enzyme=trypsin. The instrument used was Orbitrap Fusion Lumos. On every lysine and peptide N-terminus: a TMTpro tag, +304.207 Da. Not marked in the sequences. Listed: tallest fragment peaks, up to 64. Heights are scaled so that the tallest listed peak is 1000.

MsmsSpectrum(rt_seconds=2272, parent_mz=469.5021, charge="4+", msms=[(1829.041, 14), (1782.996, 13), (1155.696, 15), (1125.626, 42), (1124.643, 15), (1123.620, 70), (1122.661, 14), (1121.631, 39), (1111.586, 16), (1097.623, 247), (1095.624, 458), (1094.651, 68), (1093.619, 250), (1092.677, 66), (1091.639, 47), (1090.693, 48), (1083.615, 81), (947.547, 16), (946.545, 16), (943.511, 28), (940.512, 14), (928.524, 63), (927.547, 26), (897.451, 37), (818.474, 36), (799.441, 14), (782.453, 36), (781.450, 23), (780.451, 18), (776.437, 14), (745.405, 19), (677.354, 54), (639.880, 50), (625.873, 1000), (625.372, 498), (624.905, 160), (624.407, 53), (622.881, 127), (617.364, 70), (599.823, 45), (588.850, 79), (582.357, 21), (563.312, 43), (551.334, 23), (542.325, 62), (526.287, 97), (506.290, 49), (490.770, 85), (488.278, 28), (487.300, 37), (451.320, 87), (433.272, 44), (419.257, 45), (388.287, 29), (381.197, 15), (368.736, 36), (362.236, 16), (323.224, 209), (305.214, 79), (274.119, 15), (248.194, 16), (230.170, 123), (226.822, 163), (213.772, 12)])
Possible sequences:
1. GGSGNFAEDREK (0.90)
Mods: only the fixed ones | Molecular formula: C67[13C]14H129N19[15N]4O27 | Precursor mass error: +0.7 ppm | Cleavages seen: 9 of 11 | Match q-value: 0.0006 | Precursor neutral mass: 1873.979 Da | Residues whose order the peaks leave open: E8-D9, R10-E11
Explained peaks: y1 = 451.320 | y3++ = 368.736 | y5++ = 490.770 | y6++ = 526.287 | y7++ = 599.823 | b1 = 362.236 | b2 = 419.257 | b3 = 506.290 | b4 = 563.312 | b5 = 677.354 | b3-H2O = 488.278 | tag ion = 305.214